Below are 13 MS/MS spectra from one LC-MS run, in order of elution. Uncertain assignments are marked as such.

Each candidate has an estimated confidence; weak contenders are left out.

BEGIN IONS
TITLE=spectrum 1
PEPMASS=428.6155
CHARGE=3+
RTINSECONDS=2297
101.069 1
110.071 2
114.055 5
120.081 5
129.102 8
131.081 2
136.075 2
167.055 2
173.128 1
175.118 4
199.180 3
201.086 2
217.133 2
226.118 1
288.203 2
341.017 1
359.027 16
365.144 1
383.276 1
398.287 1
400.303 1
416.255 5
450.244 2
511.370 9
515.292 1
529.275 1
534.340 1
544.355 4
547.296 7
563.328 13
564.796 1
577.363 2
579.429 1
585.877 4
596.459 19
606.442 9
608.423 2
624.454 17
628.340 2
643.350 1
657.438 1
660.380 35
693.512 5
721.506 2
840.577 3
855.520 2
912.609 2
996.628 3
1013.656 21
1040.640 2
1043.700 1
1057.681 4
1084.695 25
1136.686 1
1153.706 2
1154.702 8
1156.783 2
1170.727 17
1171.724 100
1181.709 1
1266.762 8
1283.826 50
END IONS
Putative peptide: LIRKLPFQRL (prob. 0.99)
Peak labels:
imm(F) 120.081
a2 199.180
y2 288.203
b3 383.276
int(IRK) 398.287
b4 511.370
y4 563.328
y9-NH3++ 577.363
y9++ 585.877
a5 596.459
b5-H2O 606.442
b5 624.454
y5-NH3 643.350
y5 660.380
a6 693.512
b6 721.506
b8 996.628
y8-NH3 1040.640
precursor 1283.826

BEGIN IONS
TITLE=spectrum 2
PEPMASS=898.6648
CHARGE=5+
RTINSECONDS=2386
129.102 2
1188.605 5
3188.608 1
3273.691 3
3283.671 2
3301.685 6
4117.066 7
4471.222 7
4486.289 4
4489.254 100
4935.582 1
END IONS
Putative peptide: none found

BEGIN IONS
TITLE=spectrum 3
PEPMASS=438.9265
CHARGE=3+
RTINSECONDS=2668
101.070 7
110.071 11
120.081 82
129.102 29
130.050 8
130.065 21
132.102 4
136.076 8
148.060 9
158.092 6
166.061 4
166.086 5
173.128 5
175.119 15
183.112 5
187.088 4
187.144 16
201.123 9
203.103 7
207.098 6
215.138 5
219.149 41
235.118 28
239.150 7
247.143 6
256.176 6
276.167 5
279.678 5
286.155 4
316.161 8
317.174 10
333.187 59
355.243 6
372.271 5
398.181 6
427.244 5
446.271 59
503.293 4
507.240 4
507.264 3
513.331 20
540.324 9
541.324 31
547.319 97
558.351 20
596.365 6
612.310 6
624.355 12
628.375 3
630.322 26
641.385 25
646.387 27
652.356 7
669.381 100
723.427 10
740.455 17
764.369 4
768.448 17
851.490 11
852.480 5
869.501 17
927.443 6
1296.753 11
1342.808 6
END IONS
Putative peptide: VRVWQVTIGTR (prob. 0.90)
Peak labels:
imm(Q) 101.070
b2-NH3++ 120.081
y1-NH3 158.092
int(VT-CO) 173.128
y1 175.119
int(VT-H2O) 183.112
int(TI-CO) 187.144
int(VT) 201.123
int(TI) 215.138
b2-NH3 239.150
b2 256.176
y2 276.167
int(VW) 286.155
y3-NH3 316.161
y3 333.187
b3 355.243
y4 446.271
a4 513.331
b4 541.324
y5 547.319
y6-H2O 628.375
a5 641.385
y6 646.387
b5-NH3 652.356
b5 669.381
a6 740.455
b6 768.448
b7-H2O 851.490
b7-NH3 852.480
b7 869.501

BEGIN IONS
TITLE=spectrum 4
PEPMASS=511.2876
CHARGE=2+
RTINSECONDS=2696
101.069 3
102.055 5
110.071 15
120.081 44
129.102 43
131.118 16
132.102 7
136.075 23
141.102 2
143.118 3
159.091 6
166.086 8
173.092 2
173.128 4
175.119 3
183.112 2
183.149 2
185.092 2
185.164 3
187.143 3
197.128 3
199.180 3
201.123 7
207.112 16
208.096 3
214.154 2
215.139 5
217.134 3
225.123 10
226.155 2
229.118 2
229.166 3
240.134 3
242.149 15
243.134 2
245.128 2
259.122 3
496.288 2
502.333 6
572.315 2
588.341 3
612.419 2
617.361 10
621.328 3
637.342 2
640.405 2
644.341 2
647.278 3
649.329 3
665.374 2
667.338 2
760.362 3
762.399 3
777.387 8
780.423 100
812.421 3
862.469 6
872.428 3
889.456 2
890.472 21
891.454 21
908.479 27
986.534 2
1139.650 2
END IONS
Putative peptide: IQYDRTLL (prob. 0.98)
Peak labels:
y1 132.102
imm(Y) 136.075
int(TL-CO) 187.143
int(TL-H2O) 197.128
a2 214.154
int(TL) 215.139
b2-NH3 225.123
b2 242.149
y4 502.333
y5 617.361
b6-NH3 760.362
b6 777.387
y6 780.423
b7 890.472
y7-NH3 891.454
y7 908.479

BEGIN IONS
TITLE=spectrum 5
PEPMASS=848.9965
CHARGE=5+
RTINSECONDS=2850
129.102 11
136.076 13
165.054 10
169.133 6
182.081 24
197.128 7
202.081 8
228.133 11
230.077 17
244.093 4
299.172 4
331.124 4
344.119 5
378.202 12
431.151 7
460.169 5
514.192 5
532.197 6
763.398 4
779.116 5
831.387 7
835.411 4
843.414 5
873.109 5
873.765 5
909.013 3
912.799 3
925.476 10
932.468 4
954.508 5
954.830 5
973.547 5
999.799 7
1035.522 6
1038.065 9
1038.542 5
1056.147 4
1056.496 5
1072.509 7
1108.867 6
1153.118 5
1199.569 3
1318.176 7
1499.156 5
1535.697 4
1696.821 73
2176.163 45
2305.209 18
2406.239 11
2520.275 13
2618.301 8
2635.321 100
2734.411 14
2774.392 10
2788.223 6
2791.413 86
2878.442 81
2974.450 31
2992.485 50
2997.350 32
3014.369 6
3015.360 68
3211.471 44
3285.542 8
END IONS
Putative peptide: no confident match

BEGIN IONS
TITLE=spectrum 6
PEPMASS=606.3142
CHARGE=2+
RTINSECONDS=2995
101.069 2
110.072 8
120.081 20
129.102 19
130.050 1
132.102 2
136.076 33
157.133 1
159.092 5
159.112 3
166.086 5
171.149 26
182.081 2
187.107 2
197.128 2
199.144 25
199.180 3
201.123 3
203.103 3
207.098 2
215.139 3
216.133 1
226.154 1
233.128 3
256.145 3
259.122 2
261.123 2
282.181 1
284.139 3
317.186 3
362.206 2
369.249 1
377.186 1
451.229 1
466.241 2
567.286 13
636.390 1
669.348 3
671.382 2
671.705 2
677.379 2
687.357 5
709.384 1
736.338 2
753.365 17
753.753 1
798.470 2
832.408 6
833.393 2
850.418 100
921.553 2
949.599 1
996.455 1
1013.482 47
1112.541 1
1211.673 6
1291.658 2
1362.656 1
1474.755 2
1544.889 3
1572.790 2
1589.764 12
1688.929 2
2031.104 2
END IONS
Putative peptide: VVYPWTQRY (prob. 0.98)
Peak labels:
imm(Q) 101.069
imm(Y) 136.076
imm(W) 159.092
a2 171.149
y1 182.081
b2 199.144
int(YP-CO) 233.128
int(PW-CO) 256.145
int(YP) 261.123
int(PW) 284.139
b3 362.206
y5++ 377.186
y3 466.241
y4 567.286
int(PWTQR) 669.348
y5-NH3 736.338
y5 753.365
y6-H2O 832.408
y6-NH3 833.393
y6 850.418
y7-NH3 996.455
y7 1013.482
y8 1112.541

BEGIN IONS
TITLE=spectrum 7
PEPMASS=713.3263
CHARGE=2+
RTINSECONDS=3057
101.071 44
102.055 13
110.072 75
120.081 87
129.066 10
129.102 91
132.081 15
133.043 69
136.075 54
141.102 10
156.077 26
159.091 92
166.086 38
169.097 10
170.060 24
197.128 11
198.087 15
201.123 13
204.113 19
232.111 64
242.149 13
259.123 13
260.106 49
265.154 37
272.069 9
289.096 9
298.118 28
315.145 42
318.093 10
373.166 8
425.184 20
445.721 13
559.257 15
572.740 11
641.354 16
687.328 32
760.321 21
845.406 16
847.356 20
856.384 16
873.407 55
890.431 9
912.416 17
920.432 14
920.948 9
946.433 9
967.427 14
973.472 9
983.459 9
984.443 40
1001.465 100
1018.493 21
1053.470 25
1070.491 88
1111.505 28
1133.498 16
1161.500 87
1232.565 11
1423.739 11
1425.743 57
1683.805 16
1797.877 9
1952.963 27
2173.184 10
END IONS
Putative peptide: WQKSDDLQC(+57.02)VF (prob. 0.98)
Peak labels:
imm(Q) 101.071
imm(F) 120.081
imm(C(cam)) 133.043
imm(W) 159.091
y1 166.086
y2 265.154
b2-NH3 298.118
b2 315.145
int(SDD) 318.093
y3 425.184
b9-NH3++ 572.740
b6 760.321
b7-NH3 856.384
b7 873.407
a8 973.472
b8-H2O 983.459
b8-NH3 984.443
b8 1001.465
y9 1111.505
a9 1133.498
b9 1161.500

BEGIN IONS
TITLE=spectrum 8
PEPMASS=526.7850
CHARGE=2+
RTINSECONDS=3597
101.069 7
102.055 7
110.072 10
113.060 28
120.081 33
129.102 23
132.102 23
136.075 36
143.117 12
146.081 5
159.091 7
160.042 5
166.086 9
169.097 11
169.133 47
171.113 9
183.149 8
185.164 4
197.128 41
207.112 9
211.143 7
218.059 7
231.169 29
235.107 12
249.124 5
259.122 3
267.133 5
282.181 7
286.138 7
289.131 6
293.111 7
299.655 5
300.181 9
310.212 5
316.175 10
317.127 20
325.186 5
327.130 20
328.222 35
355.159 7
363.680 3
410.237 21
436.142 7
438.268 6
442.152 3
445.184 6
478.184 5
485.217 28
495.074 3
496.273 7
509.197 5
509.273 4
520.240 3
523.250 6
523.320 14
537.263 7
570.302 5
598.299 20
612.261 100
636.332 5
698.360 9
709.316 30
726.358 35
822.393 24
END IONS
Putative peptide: VADPDNPLVL (prob. 0.90)
Peak labels:
y1 132.102
a2 143.117
b2 171.113
y2 231.169
b3 286.138
int(PLV) 310.212
int(NPL) 325.186
int(PDN) 327.130
int(DPDN) 442.152
int(PDNPL) 537.263
b6 612.261
int(PDNPLV) 636.332
b7 709.316
b8 822.393

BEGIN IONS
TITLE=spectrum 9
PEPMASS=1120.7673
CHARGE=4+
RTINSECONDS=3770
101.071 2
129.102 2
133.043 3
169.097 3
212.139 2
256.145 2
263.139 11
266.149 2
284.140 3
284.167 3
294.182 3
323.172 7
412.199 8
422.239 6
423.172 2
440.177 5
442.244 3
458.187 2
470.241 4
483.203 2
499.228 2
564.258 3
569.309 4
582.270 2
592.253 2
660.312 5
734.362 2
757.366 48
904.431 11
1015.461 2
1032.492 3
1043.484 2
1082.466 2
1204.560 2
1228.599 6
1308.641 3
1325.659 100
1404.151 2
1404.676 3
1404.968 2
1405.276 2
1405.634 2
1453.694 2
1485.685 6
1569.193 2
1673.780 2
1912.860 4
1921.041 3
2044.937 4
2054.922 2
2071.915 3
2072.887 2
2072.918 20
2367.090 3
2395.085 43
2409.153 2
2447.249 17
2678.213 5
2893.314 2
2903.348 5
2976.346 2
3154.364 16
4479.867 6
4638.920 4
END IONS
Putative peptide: no peptide assigned

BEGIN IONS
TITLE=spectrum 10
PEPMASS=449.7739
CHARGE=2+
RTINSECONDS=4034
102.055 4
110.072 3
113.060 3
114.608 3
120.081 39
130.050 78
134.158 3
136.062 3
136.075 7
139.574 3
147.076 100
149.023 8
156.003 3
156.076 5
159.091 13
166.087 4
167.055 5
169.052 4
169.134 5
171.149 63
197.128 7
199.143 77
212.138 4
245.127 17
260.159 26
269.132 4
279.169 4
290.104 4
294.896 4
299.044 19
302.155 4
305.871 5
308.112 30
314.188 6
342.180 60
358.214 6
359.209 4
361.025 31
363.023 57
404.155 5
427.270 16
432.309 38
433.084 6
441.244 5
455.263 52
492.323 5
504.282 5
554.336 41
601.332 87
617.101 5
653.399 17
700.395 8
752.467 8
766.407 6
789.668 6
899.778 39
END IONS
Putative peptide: VVVPPFLQ (prob. 0.95)
Peak labels:
imm(F) 120.081
y1-NH3 130.050
y1 147.076
int(VP-CO) 169.134
a2 171.149
int(VP) 197.128
b2 199.143
int(PF) 245.127
y2 260.159
int(PPF) 342.180
int(PFL) 358.214
int(VPPF) 441.244
int(PPFL) 455.263
y4 504.282
y5 601.332
y6 700.395
b7 752.467

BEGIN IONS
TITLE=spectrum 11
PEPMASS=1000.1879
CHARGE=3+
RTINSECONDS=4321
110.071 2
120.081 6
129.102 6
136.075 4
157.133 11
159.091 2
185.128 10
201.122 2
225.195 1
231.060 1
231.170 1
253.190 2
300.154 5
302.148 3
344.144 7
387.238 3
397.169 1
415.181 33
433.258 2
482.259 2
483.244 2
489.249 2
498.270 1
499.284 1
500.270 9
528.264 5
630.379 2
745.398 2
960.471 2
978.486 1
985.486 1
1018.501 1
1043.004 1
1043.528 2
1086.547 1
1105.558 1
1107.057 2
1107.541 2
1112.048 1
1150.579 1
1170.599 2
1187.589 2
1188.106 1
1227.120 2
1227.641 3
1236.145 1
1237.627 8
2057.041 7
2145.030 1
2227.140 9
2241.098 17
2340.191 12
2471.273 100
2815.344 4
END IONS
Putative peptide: unknown

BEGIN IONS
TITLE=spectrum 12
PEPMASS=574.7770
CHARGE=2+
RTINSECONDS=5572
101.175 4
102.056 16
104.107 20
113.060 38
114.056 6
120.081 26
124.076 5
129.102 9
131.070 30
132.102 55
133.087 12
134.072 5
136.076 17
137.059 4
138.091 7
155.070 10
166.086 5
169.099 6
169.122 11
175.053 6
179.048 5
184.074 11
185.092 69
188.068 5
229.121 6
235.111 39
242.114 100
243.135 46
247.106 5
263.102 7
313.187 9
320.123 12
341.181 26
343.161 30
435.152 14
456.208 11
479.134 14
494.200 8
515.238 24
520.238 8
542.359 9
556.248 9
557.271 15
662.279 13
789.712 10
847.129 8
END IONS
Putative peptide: (+42.01)-AAGVDFGDLEL (prob. 0.90)
Peak labels:
imm(E) 102.056
b1 114.056
imm(F) 120.081
y1 132.102
b2 185.092
b3 242.114
y2-H2O 243.135
int(DF) 263.102
a4 313.187
int(DFG) 320.123
b4 341.181
int(AGVD) 343.161
int(DFGD) 435.152
b5 456.208

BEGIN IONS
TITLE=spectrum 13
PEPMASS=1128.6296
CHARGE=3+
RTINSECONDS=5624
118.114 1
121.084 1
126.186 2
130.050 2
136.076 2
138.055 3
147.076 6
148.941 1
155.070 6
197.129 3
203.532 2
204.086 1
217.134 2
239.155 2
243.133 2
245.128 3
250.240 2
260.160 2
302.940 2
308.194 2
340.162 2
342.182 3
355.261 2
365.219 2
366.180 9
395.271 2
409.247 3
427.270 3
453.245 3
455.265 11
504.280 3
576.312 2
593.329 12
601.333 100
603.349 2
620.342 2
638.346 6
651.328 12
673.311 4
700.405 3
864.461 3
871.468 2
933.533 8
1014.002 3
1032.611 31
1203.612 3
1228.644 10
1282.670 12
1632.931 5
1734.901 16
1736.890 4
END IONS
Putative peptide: unassigned

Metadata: Biological source: Mus musculus. Sample details: extract: 80% acetonitrile supernatant, HLB solid phase extraction, reduced and alkylated peptides. Peptides analyzed as is, no protease digest. Instrument = Q Exactive.